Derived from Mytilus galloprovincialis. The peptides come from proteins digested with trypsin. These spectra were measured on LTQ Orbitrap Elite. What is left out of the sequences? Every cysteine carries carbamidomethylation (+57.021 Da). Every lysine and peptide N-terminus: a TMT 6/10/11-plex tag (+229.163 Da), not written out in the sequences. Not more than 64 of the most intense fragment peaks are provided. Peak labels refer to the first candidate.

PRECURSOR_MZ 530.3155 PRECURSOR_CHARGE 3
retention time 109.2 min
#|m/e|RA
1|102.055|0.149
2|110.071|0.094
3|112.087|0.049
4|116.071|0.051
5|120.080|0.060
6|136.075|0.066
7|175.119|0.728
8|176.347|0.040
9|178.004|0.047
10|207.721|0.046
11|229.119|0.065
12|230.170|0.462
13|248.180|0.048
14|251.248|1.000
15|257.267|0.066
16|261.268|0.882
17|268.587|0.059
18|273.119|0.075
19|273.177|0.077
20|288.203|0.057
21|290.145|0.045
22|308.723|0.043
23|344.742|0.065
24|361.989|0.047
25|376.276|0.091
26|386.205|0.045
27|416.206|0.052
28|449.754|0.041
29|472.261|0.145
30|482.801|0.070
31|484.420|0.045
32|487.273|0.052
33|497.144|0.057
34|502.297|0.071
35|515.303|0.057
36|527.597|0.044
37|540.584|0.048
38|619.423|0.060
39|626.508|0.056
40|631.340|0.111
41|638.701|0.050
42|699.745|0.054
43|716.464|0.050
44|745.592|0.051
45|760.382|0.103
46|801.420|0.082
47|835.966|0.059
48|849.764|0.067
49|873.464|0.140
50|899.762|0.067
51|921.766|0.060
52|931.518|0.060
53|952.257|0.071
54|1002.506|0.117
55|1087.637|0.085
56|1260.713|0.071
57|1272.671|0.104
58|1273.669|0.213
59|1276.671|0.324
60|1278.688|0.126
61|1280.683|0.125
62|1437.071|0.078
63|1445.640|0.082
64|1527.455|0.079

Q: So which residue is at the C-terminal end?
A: Arginine, symbol R.

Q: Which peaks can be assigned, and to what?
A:
- immonium E, 102.055
- immonium R-NH3, 112.087
- y1, 175.119
- tag ion, 230.170
- y2-NH3, 273.119
- y2, 290.145
- y3-NH3, 386.205
- y4, 502.297
- y5, 631.340
- b2, 716.464
- y6, 760.382
- y7, 873.464
- y8, 1002.506
- b5, 1087.637

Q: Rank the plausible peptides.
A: KELEEVLDR, probability 99%

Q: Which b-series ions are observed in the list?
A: b2 and b5.

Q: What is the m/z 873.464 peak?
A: m/z 873.464 is assigned as y7, that is, the last 7 residues (LEEVLDR), charge 1+.